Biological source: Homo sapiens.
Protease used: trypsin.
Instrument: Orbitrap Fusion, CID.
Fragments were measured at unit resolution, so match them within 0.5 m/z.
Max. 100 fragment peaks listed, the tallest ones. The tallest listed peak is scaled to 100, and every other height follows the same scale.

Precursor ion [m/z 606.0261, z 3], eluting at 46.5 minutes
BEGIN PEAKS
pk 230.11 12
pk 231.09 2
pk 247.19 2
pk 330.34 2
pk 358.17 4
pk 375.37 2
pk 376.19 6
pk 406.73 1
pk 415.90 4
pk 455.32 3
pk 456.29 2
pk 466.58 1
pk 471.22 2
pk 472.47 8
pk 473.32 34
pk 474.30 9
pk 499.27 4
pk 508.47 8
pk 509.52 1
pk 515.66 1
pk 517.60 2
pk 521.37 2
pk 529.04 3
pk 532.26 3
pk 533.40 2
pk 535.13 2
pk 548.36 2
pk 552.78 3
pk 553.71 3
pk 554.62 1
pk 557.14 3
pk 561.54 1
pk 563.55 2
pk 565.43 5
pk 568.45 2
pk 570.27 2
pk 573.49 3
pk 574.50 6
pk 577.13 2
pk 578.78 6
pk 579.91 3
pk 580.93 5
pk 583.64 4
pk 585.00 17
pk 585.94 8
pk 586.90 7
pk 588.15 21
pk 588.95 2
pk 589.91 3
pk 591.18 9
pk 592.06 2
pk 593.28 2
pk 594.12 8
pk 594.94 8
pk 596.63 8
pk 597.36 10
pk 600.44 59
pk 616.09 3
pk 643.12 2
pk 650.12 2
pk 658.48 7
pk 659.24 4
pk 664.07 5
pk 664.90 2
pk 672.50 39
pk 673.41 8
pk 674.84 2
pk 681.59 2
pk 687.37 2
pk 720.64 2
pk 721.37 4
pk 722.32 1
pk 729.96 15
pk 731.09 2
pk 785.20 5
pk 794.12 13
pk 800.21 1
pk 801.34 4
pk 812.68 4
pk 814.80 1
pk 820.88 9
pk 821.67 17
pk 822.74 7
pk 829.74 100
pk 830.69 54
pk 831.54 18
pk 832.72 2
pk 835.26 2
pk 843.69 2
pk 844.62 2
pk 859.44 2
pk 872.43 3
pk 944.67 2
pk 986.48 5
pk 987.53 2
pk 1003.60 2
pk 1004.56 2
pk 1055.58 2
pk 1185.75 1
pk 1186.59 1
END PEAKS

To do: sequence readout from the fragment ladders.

Charge 3+ and m/z 606.0261 put the neutral mass of the precursor at 1815.056 Da.

The y-ion series, read from the C-terminus, with a start of 19.018 (water plus a proton):
y1 376.19: +357.17 = K(+229.16)
y2 473.32: +97.13 = P
y4 944.67: +471.35 = perhaps K(+229.16) + N (order unknown)
Delta (MH+ - last y): 871.39 = residues left unassigned

b series (read from the N-terminus; start 1.007, a proton):
b1 358.17: +357.16 = Q with the terminal +229.16
b2 472.47: +114.30 = N
b4 687.37: +214.90 = perhaps N + T, or Q + S (order unknown)
b5 801.34: +113.97 = N
b6 872.43: +71.09 = A
b7 986.48: +114.05 = N
Mass difference, last b ion to MH+ minus H2O: 811.57 = residues left unassigned

Given the precursor mass, the b ion at 986.48 and the y ion at 473.32 break bonds that are 357.27 apart: K(+229.16)

That gives (+229.16)-QN{214.90}NANK(+229.16)PK(+229.16); these steps do not settle the rest.

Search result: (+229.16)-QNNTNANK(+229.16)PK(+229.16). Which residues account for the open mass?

The gap of 214.90 is NT, calculated 215.091.
Total: 1815.057 Da calculated, 1815.056 Da from the precursor.

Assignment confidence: 99%
Peak labels: 376.19 y(1), 473.32 y(2), 944.67 y(4), 508.47 y(5) 2+, 565.43 y(6) 2+, 616.09 y(7) 2+, 729.96 y(9) 2+, 358.17 b(1), 472.47 b(2), 687.37 b(4), 801.34 b(5), 872.43 b(6), 986.48 b(7), 672.50 b(8) 2+, 330.34 a(1), 600.44 p-H2O 3+, 474.30 y(2) iso1, 987.53 b(7) iso1